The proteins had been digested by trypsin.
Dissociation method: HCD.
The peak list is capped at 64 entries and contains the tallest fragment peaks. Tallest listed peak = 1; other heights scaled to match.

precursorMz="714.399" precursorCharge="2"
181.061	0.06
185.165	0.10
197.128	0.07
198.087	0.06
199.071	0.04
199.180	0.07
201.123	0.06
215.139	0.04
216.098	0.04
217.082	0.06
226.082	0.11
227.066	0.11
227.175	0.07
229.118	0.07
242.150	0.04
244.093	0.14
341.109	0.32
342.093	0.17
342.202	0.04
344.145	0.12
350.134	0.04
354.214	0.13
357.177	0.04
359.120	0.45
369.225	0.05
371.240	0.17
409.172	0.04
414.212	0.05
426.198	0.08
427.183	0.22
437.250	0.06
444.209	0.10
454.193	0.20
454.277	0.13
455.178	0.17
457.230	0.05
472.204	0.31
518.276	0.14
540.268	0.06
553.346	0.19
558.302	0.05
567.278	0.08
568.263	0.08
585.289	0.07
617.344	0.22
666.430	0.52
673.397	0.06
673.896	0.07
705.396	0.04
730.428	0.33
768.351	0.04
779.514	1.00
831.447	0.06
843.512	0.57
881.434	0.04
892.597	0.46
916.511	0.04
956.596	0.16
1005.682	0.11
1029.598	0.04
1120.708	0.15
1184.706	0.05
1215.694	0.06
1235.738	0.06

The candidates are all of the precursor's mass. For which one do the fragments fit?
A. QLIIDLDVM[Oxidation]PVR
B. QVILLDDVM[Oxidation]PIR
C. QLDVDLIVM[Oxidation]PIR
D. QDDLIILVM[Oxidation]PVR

D, i.e. QDDLIILVM[Oxidation]PVR.

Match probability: 99%
Annotation:
779.514  y7-64
843.512  y7
666.430  y6-64
892.597  y8-64
359.120  b3
730.428  y6
341.109  b3-18
472.204  b4
617.344  y5
454.193  b4-18
553.346  y5-64
342.093  b3-17
455.178  b4-17
371.240  y3
956.596  y8
1120.708  y10-64
244.093  b2
518.276  y4
454.277  y4-64
354.214  y3-17
344.145  DDL internal
227.066  b2-17
226.082  b2-18
1005.682  y9-64
444.209  a4
568.263  b5-17
567.278  b5-18
199.180  LI-28 internal
229.118  DL internal
227.175  LI internal
585.289  b5
197.128  PV internal
1235.738  y11-64
201.123  DL-28 internal
457.230  DDLI internal
1184.706  y10
705.396  parent-18^2
216.098  a2
342.202  DLI internal